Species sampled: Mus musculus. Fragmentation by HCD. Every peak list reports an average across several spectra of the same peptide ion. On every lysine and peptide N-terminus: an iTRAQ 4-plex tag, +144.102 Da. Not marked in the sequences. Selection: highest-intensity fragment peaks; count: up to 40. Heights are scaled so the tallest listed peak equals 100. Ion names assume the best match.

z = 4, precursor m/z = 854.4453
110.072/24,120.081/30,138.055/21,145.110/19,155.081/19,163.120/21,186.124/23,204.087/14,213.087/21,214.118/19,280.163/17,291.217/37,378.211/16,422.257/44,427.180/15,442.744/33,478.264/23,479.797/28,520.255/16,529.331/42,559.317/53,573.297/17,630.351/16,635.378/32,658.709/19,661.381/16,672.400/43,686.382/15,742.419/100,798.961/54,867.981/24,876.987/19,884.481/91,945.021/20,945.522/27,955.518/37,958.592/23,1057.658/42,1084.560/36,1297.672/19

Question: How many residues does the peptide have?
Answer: Residue count: 27.

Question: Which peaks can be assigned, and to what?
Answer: y1 = 291.22 | y2 = 422.26 | y3 = 559.32 | y3 2+ = 280.16 | y4 = 672.40 | y6 = 884.48 | y6 2+ = 442.74 | y7 = 955.52 | y7 2+ = 478.26 | y8 = 1084.56 | y10 = 1297.67 | b4 = 573.30 | b5 = 686.38 | b6 = 958.59 | b6 2+ = 479.80 | b7 = 1057.66 | b7 2+ = 529.33 | b11 2+ = 742.42 | b12 2+ = 798.96 | b14-H3PO4 2+ = 876.99 | int(PG) = 155.08 | int(NV-CO) = 186.12 | int(PD) = 213.09 | int(NV) = 214.12 | int(PDVD) = 427.18 | H immonium = 110.07 | tag ion = 145.11

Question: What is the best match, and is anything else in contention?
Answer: LEGEIKVPDVDISS(+79.97)PGINVEAPDIHMK
Match confidence: fairly high
Not ruled out: LEGEIKVPDVDIS(+79.97)SPGINVEAPDIHMK (very low)

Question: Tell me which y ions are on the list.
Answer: y1, y2, y3, y4, y6, y7, y8 and y10.

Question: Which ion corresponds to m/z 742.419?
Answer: At m/z 742.419 the ion is b11 2+, which denotes the first 11 residues (LEGEIKVPDVD), charge 2+.